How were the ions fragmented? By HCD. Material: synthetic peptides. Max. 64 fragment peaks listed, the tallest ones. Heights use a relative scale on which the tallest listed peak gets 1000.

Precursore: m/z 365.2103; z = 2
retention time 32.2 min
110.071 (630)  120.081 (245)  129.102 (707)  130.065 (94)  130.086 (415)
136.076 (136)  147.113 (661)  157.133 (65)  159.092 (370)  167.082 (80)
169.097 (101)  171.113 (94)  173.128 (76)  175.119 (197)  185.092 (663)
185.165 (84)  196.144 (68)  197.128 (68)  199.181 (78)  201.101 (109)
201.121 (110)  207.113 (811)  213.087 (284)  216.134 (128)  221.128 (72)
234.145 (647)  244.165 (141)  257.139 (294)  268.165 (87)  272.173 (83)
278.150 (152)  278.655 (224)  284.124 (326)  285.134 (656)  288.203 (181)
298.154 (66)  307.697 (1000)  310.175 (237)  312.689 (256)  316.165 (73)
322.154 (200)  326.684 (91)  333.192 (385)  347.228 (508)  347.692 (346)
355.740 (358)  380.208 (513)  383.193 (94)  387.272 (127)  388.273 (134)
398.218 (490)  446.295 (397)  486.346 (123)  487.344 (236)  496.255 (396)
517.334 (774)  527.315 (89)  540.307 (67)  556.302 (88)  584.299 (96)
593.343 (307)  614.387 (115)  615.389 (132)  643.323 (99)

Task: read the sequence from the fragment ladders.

Precursor m/z = 365.2103, charge = 2+, neutral mass = 728.406 Da.

Beginning at water plus a proton (19.018), read the y ions from the C-terminus:
y1 147.113: +128.095 = K
y2 234.145: +87.032 = S
y3 347.228: +113.083 = L/I
y4 446.295: +99.067 = V
y5 517.334: +71.039 = A
y6 614.387: +97.053 = P
Beyond the last y ion, up to the whole peptide (MH+): 115.03 = D

Reading from the N-terminal end, the b series starts at a proton (1.007):
b2 213.087: +212.080 = tentatively D + P, order unknown
b3 284.124: +71.037 = A
b4 383.193: +99.069 = V
Last b ion to whole peptide (MH+, less water): 328.21 = a stretch of undetermined residues

DPAVISK matches; calculated mass 728.407 Da. The mass differences alone cannot distinguish L from I.

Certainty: 0.99
Peak annotations:
| m/z | ion |
|---|---|
| 307.697 | y6²⁺ |
| 517.334 | y5 |
| 129.102 | y1-H2O |
| 185.092 | a2 |
| 147.113 | y1 |
| 234.145 | y2 |
| 347.228 | y3 |
| 130.086 | y1-NH3 |
| 446.295 | y4 |
| 284.124 | b3 |
| 213.087 | b2 |
| 216.134 | y2-H2O |
| 614.387 | y6 |
| 383.193 | b4 |
| 268.165 | internal-PAV |